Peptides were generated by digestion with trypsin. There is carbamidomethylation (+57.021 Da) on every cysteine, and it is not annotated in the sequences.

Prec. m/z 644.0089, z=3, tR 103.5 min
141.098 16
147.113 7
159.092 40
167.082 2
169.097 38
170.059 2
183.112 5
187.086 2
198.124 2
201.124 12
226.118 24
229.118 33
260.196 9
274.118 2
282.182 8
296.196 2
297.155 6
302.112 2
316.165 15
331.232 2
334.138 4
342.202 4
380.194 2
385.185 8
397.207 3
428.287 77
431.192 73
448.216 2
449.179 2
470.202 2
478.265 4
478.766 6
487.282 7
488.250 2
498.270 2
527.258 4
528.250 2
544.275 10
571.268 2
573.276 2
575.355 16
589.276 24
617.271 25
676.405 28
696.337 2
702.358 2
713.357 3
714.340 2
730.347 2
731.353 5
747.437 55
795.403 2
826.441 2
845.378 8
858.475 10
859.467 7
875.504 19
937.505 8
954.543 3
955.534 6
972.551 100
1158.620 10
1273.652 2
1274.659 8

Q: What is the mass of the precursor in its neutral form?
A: 1929.005 Da, the result of (m/z minus 1.00728) times 3.

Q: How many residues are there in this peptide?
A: It contains 17 residues.

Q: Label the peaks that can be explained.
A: 147.113 -> y1+ +K; 260.196 -> y2+ +L; 331.232 -> y3+ +A; 428.287 -> y4+ +P; 575.355 -> y5+ +F; 676.405 -> y6+ +T; 747.437 -> y7+ +A; 875.504 -> y8+ +Q; 972.551 -> y9+ +P; 1158.620 -> y10+ +W; 1273.652 -> y11+ +D; 229.118 -> b2+ +LD; 342.202 -> b3+ +I; 858.475 -> y8-NH3+; 954.543 -> y9-H2O+; 955.534 -> y9-NH3+; 478.265 -> y9-NH3++; 702.358 -> y12-NH3++; 201.124 -> a2+; 169.097 -> internal PA; 198.124 -> internal PQ-CO; 226.118 -> internal PQ; 274.118 -> internal DW-CO; 282.182 -> internal IPA; 297.155 -> internal PQA; 302.112 -> internal DW; 316.165 -> internal PAF; 334.138 -> internal AFD; 397.207 -> internal DIPA; 431.192 -> internal PAFD; 448.216 -> internal QATF; 449.179 -> internal FDW; 617.271 -> internal PAFDW; 159.092 -> Imm-W

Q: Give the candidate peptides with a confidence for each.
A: LDIPAFDWPQATFPALK, very high

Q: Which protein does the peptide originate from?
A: 4-aminobutyrate aminotransferase (SMACR_01953, A0A8S8ZN27), residues 255 to 271.

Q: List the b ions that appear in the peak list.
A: b2 and b3.

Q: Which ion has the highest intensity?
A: Peak m/z 972.551 -> y9+: the last 9 residues (PQATFPALK), charge 1+.

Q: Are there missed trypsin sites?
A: The peptide contains none.